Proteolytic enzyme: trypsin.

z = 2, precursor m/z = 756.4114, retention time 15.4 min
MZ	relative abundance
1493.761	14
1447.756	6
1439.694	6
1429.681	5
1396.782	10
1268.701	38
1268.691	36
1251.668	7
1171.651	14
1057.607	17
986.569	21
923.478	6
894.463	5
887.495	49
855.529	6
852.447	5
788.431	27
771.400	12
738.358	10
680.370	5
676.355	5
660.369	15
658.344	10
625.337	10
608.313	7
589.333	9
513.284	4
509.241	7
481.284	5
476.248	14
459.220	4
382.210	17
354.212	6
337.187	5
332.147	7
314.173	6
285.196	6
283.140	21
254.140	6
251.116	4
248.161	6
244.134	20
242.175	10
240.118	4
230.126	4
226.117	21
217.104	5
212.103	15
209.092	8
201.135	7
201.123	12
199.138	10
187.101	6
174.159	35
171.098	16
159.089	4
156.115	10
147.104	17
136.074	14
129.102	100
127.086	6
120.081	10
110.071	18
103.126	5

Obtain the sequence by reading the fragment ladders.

With a charge of 2+, the precursor at m/z 756.4114 amounts to 1510.808 Da as a neutral molecule.

For the y series, read from the C-terminus and start from water plus a proton (19.018):
y2 248.161: +229.143 = a gap that may be K + T (this step gives no order)
y4 476.248: +228.087 = a gap that may be M + P, or N + N (this step gives no order)
y5 589.333: +113.085 = L/I
y6 660.369: +71.036 = A
y7 788.431: +128.062 = Q
y8 887.495: +99.064 = V
y9 986.569: +99.074 = V
y10 1057.607: +71.038 = A
y11 1171.651: +114.044 = N
y12 1268.691: +97.040 = P
y13 1396.782: +128.091 = K
From the last y ion to the whole peptide (MH+): 115.03 = D

The b series goes from the N-terminus, and its starting value is a proton (1.007):
b ion 625.337: +624.330 = a gap (residues unknown)
b ion 852.447: +227.110 = a gap that may be L/I + N, or Q + V (this step gives no order)

From these steps alone: DKPNAVVQAL<228.087><229.143>. Any L could be I.

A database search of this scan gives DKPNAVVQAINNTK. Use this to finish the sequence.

Gap 228.087 -> NN (228.086)
Gap 229.143 -> TK (229.143)
Total: 1510.810 Da calculated, 1510.808 Da from the precursor.

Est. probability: 0.99
Marked peaks:
  129.102 y1-H2O
  226.117 b2-H2O
  248.161 y2
  283.140 int(PNA)
  382.210 int(PNAV)
  459.220 y4-NH3
  476.248 y4
  509.241 b5-NH3
  589.333 y5
  608.313 b6-NH3
  625.337 b6
  660.369 y6
  771.400 y7-NH3
  788.431 y7
  852.447 b8
  887.495 y8
  986.569 y9
  1057.607 y10
  1171.651 y11
  1251.668 y12-NH3
  1268.691 y12
  1396.782 y13